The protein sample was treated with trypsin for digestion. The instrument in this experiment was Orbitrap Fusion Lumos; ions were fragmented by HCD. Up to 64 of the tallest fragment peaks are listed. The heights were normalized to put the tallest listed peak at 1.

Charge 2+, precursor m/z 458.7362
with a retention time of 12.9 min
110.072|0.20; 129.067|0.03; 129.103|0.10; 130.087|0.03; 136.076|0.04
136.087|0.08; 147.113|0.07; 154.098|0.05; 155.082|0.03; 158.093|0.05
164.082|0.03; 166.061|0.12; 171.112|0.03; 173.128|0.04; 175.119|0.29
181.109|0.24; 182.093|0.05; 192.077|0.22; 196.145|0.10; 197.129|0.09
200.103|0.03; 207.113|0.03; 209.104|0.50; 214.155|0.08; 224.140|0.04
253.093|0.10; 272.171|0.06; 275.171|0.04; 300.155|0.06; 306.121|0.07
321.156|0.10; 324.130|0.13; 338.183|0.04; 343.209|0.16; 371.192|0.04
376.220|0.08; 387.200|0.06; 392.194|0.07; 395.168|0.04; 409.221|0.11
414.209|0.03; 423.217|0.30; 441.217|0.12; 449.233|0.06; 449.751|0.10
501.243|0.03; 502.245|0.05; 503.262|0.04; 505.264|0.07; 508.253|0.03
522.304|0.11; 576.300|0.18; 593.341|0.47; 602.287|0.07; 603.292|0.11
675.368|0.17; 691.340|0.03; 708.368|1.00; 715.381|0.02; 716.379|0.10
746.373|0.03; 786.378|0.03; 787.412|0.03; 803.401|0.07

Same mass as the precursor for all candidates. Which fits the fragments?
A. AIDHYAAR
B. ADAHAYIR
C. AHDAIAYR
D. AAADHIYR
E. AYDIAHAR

C.

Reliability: near certain, 99%
Identified fragments:
y6: 708.37
b2: 209.10
y5: 593.34
y7²⁺: 423.22
y1: 175.12
a2: 181.11
immonium H: 110.07
b3: 324.13
y4: 522.30
y3: 409.22
int. HD: 253.09
y2-NH3: 321.16
y3-NH3: 392.19
b3-H2O: 306.12
int. DAI: 300.16
y1-NH3: 158.09
int. DAIA: 371.19
b4: 395.17
immonium Y: 136.08
y2: 338.18
y7-H2O²⁺: 414.21
y6-NH3: 691.34
b5: 508.25